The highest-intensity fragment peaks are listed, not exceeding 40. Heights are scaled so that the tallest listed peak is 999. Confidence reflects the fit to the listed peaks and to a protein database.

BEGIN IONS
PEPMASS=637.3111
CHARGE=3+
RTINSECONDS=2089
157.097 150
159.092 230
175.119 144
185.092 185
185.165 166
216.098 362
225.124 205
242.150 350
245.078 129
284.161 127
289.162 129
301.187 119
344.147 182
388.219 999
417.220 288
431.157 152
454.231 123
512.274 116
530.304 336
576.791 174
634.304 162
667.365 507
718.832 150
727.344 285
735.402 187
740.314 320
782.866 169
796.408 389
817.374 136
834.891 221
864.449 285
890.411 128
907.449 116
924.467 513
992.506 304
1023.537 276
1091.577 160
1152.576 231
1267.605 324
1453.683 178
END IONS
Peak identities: 175.119 y1+; 289.162 y2+; 417.220 y3+; 530.304 y4+; 667.365 y5+; 796.408 y6+; 924.467 y7+; 1023.537 y8+; 512.274 y8++; 1152.576 y9+; 576.791 y9++; 1267.605 y10+; 634.304 y10++; 1453.683 y11+; 727.344 y11++; 834.891 y13++; 242.150 b2+; 718.832 y11-NH3++; 782.866 y12-NH3++; 890.411 y14-NH3++; 225.124 b2-NH3+; 301.187 a3+; 216.098 int QS; 245.078 int DE; 344.147 int DEV; 431.157 int WDE; 159.092 Imm-W
Sequence: IQSQWDEVQEHLQNR
Chance of being right: 99%
Mods: none | Calculated mass: 1908.9078 Da | Intensity explained: 66% | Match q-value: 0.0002 | Precursor neutral mass: 1908.911 Da | Order taken from the database: I1-Q2, S3-Q4

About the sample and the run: Sampled organism(s): Sus scrofa domesticus. Porcine hearts decellularized and processed to ECM hydrogel; bottom-up proteomics digestion; LC-MS/MS on Q Exactive HF. Sample details: material: decellularized heart extracellular matrix hydrogel. Digestion: trypsin. The measurements used Q Exactive HF as the mass spectrometer and HCD for fragmentation.